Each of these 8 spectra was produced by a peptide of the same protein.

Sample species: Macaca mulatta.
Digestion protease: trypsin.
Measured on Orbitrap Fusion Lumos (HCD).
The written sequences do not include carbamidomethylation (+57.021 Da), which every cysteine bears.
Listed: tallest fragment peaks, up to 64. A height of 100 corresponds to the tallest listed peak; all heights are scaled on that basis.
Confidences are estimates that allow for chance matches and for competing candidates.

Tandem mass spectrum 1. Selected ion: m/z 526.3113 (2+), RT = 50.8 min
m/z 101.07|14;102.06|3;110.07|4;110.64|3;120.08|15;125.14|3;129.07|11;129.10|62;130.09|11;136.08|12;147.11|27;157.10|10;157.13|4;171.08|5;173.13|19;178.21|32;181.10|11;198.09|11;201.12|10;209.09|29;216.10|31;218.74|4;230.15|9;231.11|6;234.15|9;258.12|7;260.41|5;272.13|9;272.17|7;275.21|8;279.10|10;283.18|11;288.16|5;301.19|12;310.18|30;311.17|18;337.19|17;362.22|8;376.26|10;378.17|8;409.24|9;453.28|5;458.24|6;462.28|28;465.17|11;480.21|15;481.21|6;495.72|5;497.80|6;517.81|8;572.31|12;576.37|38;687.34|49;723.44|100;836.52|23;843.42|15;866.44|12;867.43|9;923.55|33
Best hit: GASLFSITKK, probability 0.99
Fragment ions:
147.11  y1
275.21  y2
376.26  y3
576.37  y5
723.44  y6
362.22  y6++
836.52  y7
923.55  y8
462.28  y8++
497.80  y9++
129.07  b2
216.10  b3
129.10  y1-H2O
130.09  y1-NH3
453.28  y8-H2O++
198.09  b3-H2O
311.17  b4-H2O
458.24  b5-H2O
101.07  a2
173.13  int SL-CO
201.12  int SL
230.15  int TK
120.08  imm F

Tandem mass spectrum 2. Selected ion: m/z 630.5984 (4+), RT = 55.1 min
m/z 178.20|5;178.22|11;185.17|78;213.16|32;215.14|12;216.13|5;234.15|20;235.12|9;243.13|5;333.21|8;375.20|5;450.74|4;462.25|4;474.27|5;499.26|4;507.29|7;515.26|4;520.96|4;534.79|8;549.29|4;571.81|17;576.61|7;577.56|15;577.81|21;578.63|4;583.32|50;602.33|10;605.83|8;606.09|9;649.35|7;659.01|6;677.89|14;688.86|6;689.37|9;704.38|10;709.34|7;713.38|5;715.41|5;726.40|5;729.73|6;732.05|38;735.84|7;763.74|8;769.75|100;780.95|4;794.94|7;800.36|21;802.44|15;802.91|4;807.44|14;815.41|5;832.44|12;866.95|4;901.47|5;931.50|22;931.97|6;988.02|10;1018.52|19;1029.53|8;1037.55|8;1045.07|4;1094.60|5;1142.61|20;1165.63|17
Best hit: VILGAHREVHLEPHVQEIEVSK, probability 0.99
Fragment ions:
234.15  y2
333.21  y3
462.25  y4
704.38  y6
832.44  y7
931.50  y8
534.79  y9++
1165.63  y10
583.32  y10++
689.37  y17+++
732.05  y19+++
549.29  y19++++
769.75  y20+++
577.56  y20++++
807.44  y21+++
605.83  y21++++
213.16  b2
677.89  b12++
794.94  b14++
729.73  b19+++
216.13  y2-H2O
815.41  y7-NH3
185.17  a2
235.12  int PH
577.81  y20++++ iso1
606.09  y21++++ iso1
Looks chimeric with: ELSESLQVAER (2+), giving b2 243.13, y3 375.20, y4 474.27, y5 602.33, y6 715.41, y9 1018.52

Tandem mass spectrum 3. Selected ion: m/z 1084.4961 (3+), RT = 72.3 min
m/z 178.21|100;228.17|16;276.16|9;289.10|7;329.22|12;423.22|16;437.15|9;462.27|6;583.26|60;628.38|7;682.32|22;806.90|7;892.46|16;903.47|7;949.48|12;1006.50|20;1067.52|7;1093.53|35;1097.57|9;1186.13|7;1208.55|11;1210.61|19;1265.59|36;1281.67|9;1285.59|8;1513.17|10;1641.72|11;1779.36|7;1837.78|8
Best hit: VKTTELCAGHLAGGTDSCQGDSGGPLVCFEK, probability 0.99
Fragment ions:
276.16  y2
423.22  y3
583.26  y4
682.32  y5
892.46  y7
949.48  y8
1006.50  y9
1093.53  y10
1208.55  y11
1265.59  y12
228.17  b2
329.22  b3
903.47  b8
1210.61  b11
1281.67  b12
1285.59  b26++
289.10  int CQ
437.15  int CFE

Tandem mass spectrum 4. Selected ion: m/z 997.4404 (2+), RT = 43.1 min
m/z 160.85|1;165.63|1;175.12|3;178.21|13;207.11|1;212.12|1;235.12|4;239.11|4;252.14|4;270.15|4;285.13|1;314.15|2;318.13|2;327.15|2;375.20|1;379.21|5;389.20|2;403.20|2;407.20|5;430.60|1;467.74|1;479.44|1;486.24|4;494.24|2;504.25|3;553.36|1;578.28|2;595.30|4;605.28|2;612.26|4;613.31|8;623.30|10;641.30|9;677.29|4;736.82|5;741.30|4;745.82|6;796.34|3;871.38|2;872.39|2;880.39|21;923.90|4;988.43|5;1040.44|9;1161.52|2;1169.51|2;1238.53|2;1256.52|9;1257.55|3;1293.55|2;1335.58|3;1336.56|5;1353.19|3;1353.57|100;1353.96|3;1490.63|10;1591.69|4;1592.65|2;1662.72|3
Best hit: FSPATHPSEGLEENYCR, probability 0.99
Fragment ions:
175.12  y1
612.26  y4
741.30  y5
1040.44  y8
1256.52  y10
1353.57  y11
677.29  y11++
1490.63  y12
745.82  y12++
1591.69  y13
796.34  y13++
1662.72  y14
880.39  y15++
923.90  y16++
403.20  b4
504.25  b5
641.30  b6
318.13  y2-NH3
1335.58  y11-H2O
1336.56  y11-NH3
736.82  y12-H2O++
871.38  y15-H2O++
314.15  b3-H2O
486.24  b5-H2O
623.30  b6-H2O
207.11  a2
375.20  a4
613.31  a6
988.43  p-H2O++
235.12  int HP
239.11  int TH
252.14  int PAT-H2O
270.15  int PAT
407.20  int PATH

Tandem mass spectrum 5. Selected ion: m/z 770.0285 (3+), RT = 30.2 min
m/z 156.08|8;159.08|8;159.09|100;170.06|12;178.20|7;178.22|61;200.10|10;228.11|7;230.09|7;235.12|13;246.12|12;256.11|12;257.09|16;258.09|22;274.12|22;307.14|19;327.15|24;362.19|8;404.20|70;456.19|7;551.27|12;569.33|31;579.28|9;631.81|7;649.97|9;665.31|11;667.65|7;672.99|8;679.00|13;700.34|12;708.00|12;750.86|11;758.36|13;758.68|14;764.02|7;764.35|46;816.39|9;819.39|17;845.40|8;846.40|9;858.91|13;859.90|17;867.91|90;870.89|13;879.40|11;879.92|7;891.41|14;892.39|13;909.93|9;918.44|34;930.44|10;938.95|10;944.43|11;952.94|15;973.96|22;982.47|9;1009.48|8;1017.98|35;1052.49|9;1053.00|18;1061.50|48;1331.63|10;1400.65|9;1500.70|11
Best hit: WSAQTPHTHNRTPENFPCK, probability 0.99
Fragment ions:
307.14  y2
404.20  y3
551.27  y4
665.31  y5
891.41  y7
631.81  y10++
700.34  y11++
1500.70  y12
750.86  y12++
819.39  y13++
867.91  y14++
918.44  y15++
982.47  y16++
1017.98  y17++
679.00  y17+++
1061.50  y18++
708.00  y18+++
274.12  b2
952.94  b16++
858.91  y14-H2O++
909.93  y15-NH3++
973.96  y16-NH3++
1009.48  y17-NH3++
1052.49  y18-H2O++
1053.00  y18-NH3++
256.11  b2-H2O
327.15  b3-H2O
456.19  b4-NH3
892.39  b8-NH3
1400.65  b12-NH3
870.89  b15-NH3++
944.43  b16-NH3++
246.12  a2
764.02  p-H2O+++
764.35  p-NH3+++
159.08  int SA
200.10  int AQ
230.09  int PC-CO
235.12  int PH
258.09  int PC
159.09  imm W

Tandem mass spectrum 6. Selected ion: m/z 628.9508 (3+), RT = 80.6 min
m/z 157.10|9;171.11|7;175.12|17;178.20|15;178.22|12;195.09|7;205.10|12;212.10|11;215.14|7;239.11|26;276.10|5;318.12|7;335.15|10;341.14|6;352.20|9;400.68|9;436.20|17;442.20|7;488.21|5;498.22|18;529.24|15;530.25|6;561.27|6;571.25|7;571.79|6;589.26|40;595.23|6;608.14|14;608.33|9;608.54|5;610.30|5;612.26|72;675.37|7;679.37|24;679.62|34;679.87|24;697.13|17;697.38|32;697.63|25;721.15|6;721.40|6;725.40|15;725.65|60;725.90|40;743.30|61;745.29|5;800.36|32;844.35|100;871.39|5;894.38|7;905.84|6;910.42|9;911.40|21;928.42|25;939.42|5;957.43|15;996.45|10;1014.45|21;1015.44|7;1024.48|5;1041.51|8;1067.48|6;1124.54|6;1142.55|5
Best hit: TPENFPNAGLTMNYCR, probability 0.95
Fragment ions:
175.12  y1
335.15  y2
498.22  y3
612.26  y4
743.30  y5
844.35  y6
957.43  y7
1014.45  y8
442.20  b4
589.26  b5
800.36  b7
871.39  b8
928.42  b9
1041.51  b10
1142.55  b11
318.12  y2-NH3
595.23  y4-NH3
939.42  y7-H2O
996.45  y8-H2O
1067.48  y9-H2O
571.25  b5-H2O
911.40  b9-NH3
1024.48  b10-NH3
1124.54  b11-H2O
171.11  a2
561.27  a5
212.10  int PN
215.14  int LT
341.14  int PEN
488.21  int PENF

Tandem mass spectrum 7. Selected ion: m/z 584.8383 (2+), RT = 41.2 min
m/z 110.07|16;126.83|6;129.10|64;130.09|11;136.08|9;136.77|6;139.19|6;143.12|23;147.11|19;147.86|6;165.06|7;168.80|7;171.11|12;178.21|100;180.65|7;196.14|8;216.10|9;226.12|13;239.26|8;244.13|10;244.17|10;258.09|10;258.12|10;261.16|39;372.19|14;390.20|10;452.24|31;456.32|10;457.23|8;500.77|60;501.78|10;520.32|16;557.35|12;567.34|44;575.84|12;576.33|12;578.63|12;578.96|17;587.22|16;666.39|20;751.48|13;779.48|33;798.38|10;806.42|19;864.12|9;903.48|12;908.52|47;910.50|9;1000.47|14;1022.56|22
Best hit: EARLPVIENK, probability 0.99
Fragment ions:
147.11  y1
261.16  y2
390.20  y3
520.32  y9++
666.39  b6
779.48  b7
908.52  b8
1022.56  b9
129.10  y1-H2O
130.09  y1-NH3
244.13  y2-NH3
372.19  y3-H2O
751.48  a7
575.84  p-H2O++
576.33  p-NH3++

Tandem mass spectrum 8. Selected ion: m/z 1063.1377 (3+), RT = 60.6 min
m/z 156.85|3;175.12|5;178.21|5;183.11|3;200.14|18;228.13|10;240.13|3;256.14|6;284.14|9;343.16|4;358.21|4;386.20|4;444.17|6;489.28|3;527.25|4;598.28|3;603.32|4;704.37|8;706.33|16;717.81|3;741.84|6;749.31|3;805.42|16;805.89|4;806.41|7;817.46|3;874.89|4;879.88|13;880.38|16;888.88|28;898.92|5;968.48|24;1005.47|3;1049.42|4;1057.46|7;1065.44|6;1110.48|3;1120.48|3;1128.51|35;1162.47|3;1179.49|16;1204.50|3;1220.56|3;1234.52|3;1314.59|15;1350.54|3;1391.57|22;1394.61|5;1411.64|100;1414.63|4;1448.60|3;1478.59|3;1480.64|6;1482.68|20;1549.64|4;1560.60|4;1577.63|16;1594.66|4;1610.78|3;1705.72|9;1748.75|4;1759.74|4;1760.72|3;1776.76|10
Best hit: NLDENYCRNPDGEKAPWCYTTNSQVR, probability 0.99
Fragment ions:
175.12  y1
489.28  y4
603.32  y5
704.37  y6
805.42  y7
968.48  y8
1128.51  y9
1314.59  y10
1411.64  y11
706.33  y11++
1482.68  y12
741.84  y12++
1610.78  y13
805.89  y13++
898.92  y15++
1480.64  y24++
228.13  b2
343.16  b3
749.31  b6
1065.44  b8
1179.49  b9
1391.57  b11
1448.60  b12
1577.63  b13
1705.72  b14
1776.76  b15
888.88  b15++
1394.61  y11-NH3
1560.60  b13-NH3
1759.74  b15-NH3
879.88  b15-H2O++
880.38  b15-NH3++
200.14  a2
1549.64  a13
1057.46  p-NH3+++
256.14  int PW-CO
284.14  int PW
386.20  int GEKA
444.17  int PWC
527.25  int PDGEK
598.28  int PDGEKA

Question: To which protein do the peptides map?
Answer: Plasminogen (PLG, P12545).

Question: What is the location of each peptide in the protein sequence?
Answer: GASLFSITKK (30-39), FSPATHPSEGLEENYCR (137-153), WSAQTPHTHNRTPENFPCK (299-317), NLDENYCRNPDGEKAPWCYTTNSQVR (318-343), TPENFPNAGLTMNYCR (412-427), VILGAHREVHLEPHVQEIEVSK (635-656), EARLPVIENK (718-727), VKTTELCAGHLAGGTDSCQGDSGGPLVCFEK (739-769).

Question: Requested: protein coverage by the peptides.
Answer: Residues covered: 151; residues in the protein: 810; coverage: 19%.